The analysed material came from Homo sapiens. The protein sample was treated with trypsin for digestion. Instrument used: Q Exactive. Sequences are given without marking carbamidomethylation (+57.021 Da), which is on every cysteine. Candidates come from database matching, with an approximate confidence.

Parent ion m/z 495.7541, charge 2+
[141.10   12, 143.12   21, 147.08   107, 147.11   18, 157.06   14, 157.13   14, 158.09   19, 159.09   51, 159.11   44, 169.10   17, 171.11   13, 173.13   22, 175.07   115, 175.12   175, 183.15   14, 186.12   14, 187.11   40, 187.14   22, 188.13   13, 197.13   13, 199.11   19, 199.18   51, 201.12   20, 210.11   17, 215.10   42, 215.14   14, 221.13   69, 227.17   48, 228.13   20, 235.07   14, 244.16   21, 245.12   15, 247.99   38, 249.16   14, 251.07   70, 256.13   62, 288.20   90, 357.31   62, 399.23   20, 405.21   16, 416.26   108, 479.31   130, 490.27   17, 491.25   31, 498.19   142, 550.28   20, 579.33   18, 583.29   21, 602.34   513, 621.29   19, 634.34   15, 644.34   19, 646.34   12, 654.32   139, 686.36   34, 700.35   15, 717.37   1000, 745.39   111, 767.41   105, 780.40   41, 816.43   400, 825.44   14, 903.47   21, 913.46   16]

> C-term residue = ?
Arginine (R)

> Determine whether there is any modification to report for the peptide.
Negative.

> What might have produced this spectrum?
SSVDWQIR [0.99]

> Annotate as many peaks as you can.
175.12	y(1) +R
288.20	y(2) +I
416.26	y(3) +Q
602.34	y(4) +W
717.37	y(5) +D
816.43	y(6) +V
903.47	y(7) +S
175.07	b(2) +SS
158.09	y(1)-NH3
399.23	y(3)-NH3
157.06	b(2)-H2O
256.13	b(3)-H2O
147.08	a(2)
159.11	int SV-CO
169.10	int SV-H2O
187.11	int SV
215.10	int VD
159.09	imm. W

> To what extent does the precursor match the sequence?
The theoretical value, m/z 495.7538, yields a relative error of +0.6 ppm.